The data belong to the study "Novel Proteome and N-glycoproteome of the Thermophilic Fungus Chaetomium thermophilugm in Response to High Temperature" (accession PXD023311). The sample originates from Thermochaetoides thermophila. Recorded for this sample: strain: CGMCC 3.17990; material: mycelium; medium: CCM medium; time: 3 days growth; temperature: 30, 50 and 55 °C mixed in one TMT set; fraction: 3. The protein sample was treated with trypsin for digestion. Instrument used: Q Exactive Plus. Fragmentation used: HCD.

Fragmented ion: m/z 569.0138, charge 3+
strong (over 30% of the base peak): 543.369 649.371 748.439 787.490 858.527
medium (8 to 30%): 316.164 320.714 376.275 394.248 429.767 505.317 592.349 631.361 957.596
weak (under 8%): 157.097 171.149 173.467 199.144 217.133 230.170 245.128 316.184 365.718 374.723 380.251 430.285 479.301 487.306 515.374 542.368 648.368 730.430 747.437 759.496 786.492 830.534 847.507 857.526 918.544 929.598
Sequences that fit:
1) (+229.16)-SLIPFAVVGSEK(+229.16) 0.99
Modified residues: a TMT 6/10/11-plex tag on the N-terminus and a TMT 6/10/11-plex tag on K12
Molecular formula: C74[13C]8H135N15[15N]2O21
Error: -1.9 ppm
Cleavages seen: 9 of 11
Precursor neutral mass: 1704.020 Da
Stretches of unproven order: S1-L2, P4-F5
Ion assignments: {"y(4)": 649.37, "b(3)": 543.37, "b(6)": 858.53, "b(5)": 787.49, "y(5)": 748.44, "y(3)": 592.35, "y(1)": 376.28, "b(7)": 957.60, "y(2)": 505.32, "int PFA": 316.16, "y(4)-H2O": 631.36, "b(2)": 430.29, "intact tag": 230.17, "a(6)": 830.53, "y(6)": 847.51, "y(5)-H2O": 730.43, "int PF": 245.13, "int VV-CO": 171.15, "int PF-CO": 217.13, "a(5)": 759.50, "a(3)": 515.37, "y(5)-H2O(2+)": 365.72, "y(4)-H2O(2+)": 316.18, "int VV": 199.14, "y(7)": 918.54, "int VG": 157.10, "y(5)(2+)": 374.72, "y(2)-H2O": 487.31, "a(7)": 929.60}